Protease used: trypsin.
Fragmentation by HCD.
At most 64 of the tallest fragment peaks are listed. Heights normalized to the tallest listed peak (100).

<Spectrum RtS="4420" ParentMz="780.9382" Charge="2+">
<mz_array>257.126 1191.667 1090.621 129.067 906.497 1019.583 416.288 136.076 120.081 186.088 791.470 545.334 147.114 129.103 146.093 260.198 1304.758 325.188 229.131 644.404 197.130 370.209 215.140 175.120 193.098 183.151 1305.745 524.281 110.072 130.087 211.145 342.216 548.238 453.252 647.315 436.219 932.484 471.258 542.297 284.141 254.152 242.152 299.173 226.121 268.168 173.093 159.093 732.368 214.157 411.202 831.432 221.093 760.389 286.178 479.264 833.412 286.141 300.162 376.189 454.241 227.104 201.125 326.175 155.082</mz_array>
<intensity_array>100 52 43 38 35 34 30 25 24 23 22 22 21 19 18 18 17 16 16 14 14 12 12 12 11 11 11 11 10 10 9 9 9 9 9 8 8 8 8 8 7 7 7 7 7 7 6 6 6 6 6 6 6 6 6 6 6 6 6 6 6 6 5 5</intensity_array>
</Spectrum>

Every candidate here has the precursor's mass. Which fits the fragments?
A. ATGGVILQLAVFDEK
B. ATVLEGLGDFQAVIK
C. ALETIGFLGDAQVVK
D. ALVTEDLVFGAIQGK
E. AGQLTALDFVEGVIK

E fits best.

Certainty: firm
Interpreted peaks:
147.114 y1
260.198 y2
416.288 y4
545.334 y5
644.404 y6
791.470 y7
906.497 y8
1019.583 y9
1090.621 y10
1191.667 y11
1304.758 y12
129.067 b2
257.126 b3
370.209 b4
471.258 b5
542.297 b6
129.103 y1-H2O
130.087 y1-NH3
453.252 b5-H2O
524.281 b6-H2O
229.131 a3
342.216 a4
155.082 int(TA-H2O)
173.093 int(TA)
186.088 int(GQ)
197.130 int(LT-H2O)
214.157 int(QL-CO)
215.140 int(LT)
242.152 int(QL)
268.168 int(LTA-H2O)
286.141 int(VEG)
286.178 int(LTA)
299.173 int(GQL)
376.189 int(LDF)
120.081 immonium F